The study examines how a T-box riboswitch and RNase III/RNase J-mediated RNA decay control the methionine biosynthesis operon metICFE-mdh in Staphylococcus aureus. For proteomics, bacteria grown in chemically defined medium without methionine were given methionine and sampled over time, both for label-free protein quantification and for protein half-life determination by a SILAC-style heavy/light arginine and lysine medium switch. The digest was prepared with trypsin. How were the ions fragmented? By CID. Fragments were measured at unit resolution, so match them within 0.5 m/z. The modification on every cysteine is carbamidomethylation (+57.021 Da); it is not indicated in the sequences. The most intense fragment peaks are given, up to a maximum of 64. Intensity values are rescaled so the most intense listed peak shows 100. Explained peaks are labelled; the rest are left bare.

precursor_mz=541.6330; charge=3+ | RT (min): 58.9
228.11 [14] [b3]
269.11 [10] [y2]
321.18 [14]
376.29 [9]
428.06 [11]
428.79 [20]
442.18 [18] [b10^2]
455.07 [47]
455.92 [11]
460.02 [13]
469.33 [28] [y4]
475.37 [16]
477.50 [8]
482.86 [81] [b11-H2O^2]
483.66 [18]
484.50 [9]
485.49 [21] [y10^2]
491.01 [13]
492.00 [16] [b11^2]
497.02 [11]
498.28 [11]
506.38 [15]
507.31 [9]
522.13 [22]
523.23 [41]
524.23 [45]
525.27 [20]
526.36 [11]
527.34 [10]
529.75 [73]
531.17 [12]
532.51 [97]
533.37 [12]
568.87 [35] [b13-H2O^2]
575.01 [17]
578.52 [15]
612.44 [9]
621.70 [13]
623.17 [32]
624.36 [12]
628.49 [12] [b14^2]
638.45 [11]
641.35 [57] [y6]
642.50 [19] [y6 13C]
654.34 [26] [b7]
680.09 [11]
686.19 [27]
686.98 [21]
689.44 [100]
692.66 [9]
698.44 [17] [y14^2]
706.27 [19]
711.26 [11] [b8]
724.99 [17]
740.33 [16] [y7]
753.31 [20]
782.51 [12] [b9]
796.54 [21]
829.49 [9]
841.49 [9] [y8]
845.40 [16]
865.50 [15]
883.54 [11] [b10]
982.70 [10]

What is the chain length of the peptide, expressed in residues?
17 residues long.

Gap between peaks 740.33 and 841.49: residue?
Gap of 101.16 observed, consistent with residue mass 101.05 for threonine (T).

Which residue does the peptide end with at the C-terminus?
K, lysine.

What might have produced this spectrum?
#1 VGAPTVEGATVTATVNK[Label:13C(6)15N(2)] (0.99)

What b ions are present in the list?
b3, b7, b8, b9, b10, b11 and b14.